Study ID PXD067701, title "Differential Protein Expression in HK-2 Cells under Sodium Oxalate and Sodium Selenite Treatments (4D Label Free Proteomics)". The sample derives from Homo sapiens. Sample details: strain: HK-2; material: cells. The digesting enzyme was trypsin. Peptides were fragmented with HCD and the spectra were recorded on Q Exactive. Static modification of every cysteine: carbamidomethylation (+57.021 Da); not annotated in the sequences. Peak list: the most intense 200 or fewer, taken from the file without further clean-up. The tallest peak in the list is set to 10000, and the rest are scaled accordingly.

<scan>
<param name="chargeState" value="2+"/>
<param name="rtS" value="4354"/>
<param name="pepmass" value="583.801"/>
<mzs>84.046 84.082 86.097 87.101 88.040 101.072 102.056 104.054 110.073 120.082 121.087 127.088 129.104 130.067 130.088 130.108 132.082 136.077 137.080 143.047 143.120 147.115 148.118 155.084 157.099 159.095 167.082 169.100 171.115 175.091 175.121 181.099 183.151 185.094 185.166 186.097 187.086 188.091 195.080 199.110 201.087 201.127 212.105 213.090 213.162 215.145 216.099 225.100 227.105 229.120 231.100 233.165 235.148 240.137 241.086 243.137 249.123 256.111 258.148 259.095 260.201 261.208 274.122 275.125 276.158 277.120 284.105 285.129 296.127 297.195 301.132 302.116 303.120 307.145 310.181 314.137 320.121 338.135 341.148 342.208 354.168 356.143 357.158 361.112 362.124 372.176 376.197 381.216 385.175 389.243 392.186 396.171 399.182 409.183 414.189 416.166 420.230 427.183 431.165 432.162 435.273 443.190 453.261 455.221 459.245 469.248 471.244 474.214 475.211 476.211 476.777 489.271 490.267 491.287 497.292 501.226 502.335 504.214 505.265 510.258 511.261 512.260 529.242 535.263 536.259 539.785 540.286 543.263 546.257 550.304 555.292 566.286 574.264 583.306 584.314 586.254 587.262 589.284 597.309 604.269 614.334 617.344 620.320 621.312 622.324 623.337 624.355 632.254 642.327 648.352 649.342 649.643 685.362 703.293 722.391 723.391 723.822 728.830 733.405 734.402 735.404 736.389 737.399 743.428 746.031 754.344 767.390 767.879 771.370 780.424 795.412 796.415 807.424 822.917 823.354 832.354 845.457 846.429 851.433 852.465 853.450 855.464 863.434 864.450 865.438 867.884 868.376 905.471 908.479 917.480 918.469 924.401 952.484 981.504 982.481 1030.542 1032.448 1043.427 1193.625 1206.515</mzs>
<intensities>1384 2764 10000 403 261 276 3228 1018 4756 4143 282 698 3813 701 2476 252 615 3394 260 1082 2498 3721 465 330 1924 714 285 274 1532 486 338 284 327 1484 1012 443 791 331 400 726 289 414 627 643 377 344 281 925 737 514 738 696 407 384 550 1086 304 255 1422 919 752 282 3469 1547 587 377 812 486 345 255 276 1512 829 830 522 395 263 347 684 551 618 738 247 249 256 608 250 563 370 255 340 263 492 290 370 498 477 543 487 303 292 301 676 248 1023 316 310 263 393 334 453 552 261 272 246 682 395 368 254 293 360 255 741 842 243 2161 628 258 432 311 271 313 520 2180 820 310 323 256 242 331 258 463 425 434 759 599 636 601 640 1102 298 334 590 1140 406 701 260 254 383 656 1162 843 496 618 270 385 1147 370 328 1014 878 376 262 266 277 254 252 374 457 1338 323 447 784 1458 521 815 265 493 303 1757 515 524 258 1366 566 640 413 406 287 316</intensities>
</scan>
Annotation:
  84.046 E-H2O immonium
  84.082 K-NH3 immonium
  86.097 L/I immonium
  87.101 L/I immonium isotope
  88.040 D immonium
  102.056 a1
  120.082 F immonium
  121.087 F immonium isotope
  129.104 y1-H2O
  130.088 y1-NH3
  130.108 y1-H2O isotope
  147.115 y1
  148.118 y1 isotope
  231.100 a2
  241.086 b2-H2O
  259.095 b2
  307.145 y2
  354.168 b3-H2O
  372.176 b3
  420.230 y3
  489.271 internal LFLD
  535.263 y4
  648.352 y5
  795.412 y6
  796.415 y6 isotope
Leading candidate: EELFLDLCK (confidence 85%)
Modified residues: only the fixed ones
Monoisotopic mass: 1165.5689 Da
Share of listed intensity explained: 28%
Bond coverage: 7 of 8
From protein: Ras-related protein Rab-21 (RAB21, Q9UL25)
Residues: 170-178
Residues whose order the peaks leave open: none